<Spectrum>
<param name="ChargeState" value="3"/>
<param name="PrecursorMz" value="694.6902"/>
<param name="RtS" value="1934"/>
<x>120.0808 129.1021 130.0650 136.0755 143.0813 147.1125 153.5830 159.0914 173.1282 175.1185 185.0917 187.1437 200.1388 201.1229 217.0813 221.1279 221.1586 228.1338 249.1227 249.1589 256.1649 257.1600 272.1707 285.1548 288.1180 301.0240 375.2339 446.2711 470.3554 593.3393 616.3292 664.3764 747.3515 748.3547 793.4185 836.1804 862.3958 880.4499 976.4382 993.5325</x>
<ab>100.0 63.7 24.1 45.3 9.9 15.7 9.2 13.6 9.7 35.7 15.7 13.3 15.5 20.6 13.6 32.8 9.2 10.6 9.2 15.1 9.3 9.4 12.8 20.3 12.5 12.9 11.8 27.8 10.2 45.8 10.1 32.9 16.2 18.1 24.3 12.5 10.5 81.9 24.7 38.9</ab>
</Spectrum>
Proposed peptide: LSKGETMDNILSEAFATVR (99%)
Error: +1.2 ppm
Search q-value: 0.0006
Source protein: Protein translocase subunit SecA (secA, Q1PUK6)
Protein's organism: Kuenenia stuttgartiensis
Precursor neutral mass: 2081.049 Da
Interpreted peaks: [(120.08, "imm(F)"), (173.13, "a2"), (175.12, "y1"), (200.14, "int(NI-CO)"), (201.12, "b2"), (217.08, "int(SE)"), (228.13, "int(NI)"), (257.16, "y2-NH3"), (288.12, "int(GET)"), (375.23, "y3"), (446.27, "y4"), (593.34, "y5"), (616.33, "b6"), (664.38, "y6"), (793.42, "y7"), (862.40, "b8"), (880.45, "y8"), (976.44, "b9"), (993.53, "y9")]

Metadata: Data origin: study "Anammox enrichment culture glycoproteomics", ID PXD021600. Species listed for the study: Candidatus Kuenenia stuttgartensis and Candidatus Brocadia sapporoensis. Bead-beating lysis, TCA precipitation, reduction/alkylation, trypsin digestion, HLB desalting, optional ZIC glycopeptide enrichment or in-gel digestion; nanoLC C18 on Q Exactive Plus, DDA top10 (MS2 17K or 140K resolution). Experimental condition: material: enrichment culture biomass. Protease for the digest: trypsin. These are HCD spectra.